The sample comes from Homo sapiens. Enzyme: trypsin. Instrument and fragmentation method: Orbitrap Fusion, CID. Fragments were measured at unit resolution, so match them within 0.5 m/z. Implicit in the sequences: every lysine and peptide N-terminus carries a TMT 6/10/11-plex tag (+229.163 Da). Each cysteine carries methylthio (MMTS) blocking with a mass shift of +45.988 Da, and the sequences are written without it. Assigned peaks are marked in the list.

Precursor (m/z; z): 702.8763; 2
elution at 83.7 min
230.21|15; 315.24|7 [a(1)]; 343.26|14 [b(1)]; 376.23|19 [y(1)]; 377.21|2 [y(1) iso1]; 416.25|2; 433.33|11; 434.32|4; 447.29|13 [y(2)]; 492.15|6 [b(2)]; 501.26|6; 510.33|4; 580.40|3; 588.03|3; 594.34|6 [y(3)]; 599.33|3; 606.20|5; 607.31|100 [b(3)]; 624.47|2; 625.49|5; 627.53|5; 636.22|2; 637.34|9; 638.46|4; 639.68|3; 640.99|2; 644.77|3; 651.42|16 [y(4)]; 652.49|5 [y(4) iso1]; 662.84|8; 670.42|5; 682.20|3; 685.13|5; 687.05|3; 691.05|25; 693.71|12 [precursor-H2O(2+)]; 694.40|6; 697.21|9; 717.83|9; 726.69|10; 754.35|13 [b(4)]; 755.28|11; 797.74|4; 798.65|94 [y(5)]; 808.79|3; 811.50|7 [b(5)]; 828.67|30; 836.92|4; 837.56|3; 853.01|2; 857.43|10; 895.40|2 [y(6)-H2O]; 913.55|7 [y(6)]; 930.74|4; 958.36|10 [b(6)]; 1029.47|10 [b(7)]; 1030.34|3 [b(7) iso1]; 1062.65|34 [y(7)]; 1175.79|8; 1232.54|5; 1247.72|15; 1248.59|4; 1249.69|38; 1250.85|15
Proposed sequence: ICDFGFAK, highly likely / LCDFGFAK, less likely
I/L variants: identical fragment masses.
Mods: only the fixed ones
Monoisotopic mass: 1403.7347 Da